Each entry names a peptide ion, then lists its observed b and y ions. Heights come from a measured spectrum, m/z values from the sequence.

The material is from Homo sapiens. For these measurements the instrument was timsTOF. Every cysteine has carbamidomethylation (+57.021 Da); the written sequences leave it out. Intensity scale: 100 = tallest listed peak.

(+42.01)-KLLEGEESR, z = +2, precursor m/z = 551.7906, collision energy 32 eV
- 262.151 -> 20 [y2]
- 284.197 -> 30 [b2]
- 391.194 -> 38 [y3]
- 397.281 -> 13 [b3]
- 520.236 -> 22 [y4]
- 526.324 -> 17 [b4]
- 577.258 -> 70 [y5]
- 706.300 -> 86 [y6]
- 819.384 -> 100 [y7]
- 841.430 -> 9 [b7]
- 932.468 -> 73 [y8]

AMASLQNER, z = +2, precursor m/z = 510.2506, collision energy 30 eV
- 304.162 -> 22 [y2]
- 361.154 -> 28 [b4]
- 418.204 -> 18 [y3]
- 474.238 -> 36 [b5]
- 546.263 -> 16 [y4]
- 659.347 -> 42 [y5]
- 716.340 -> 13 [b7]
- 746.379 -> 100 [y6]
- 817.416 -> 92 [y7]
- 948.457 -> 18 [y8]

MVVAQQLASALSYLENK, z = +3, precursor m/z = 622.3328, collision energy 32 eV
- 261.156 -> 91 [y2]
- 330.185 -> 100 [b3]
- 377.193 -> 95 [y6++]
- 401.222 -> 94 [b4]
- 433.735 -> 80 [y7++]
- 503.282 -> 44 [y4]
- 529.280 -> 72 [b5]
- 657.339 -> 60 [b6]
- 666.346 -> 83 [y5]
- 753.378 -> 72 [y6]
- 770.423 -> 43 [b7]
- 866.462 -> 84 [y7]
- 867.475 -> 51 [y16++]
- 928.492 -> 81 [b9]
- 937.499 -> 68 [y8]
- 999.529 -> 50 [b10]
- 1024.531 -> 64 [y9]
- 1095.568 -> 54 [y10]

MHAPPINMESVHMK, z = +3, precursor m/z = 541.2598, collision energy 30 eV
- 219.102 -> 56 [b4++]
- 267.628 -> 32 [b5++]
- 269.107 -> 67 [b2]
- 278.153 -> 26 [y2]
- 324.170 -> 43 [b6++]
- 340.144 -> 36 [b3]
- 381.192 -> 33 [b7++]
- 415.212 -> 51 [y3]
- 431.202 -> 33 [y7++]
- 437.197 -> 41 [b4]
- 446.712 -> 43 [b8++]
- 488.223 -> 14 [y8++]
- 514.281 -> 28 [y4]
- 534.249 -> 71 [b5]
- 593.291 -> 17 [y10++]
- 601.313 -> 100 [y5]
- 641.818 -> 67 [y11++]
- 647.333 -> 55 [b6]
- 730.355 -> 53 [y6]
- 738.333 -> 35 [b13++]
- 761.376 -> 55 [b7]
- 861.396 -> 58 [y7]
- 892.417 -> 26 [b8]
- 975.439 -> 88 [y8]
- 1088.523 -> 26 [y9]
- 1185.575 -> 17 [y10]

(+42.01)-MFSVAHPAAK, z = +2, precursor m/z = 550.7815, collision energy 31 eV
- 289.187 -> 47 [y3]
- 321.127 -> 27 [b2]
- 386.240 -> 54 [y4]
- 408.159 -> 49 [b3]
- 507.227 -> 19 [b4]
- 523.299 -> 24 [y5]
- 578.264 -> 20 [b5]
- 594.336 -> 100 [y6]
- 693.404 -> 41 [y7]
- 715.323 -> 41 [b6]
- 780.436 -> 63 [y8]
- 883.413 -> 24 [b8]
- 927.505 -> 31 [y9]
- 954.450 -> 26 [b9]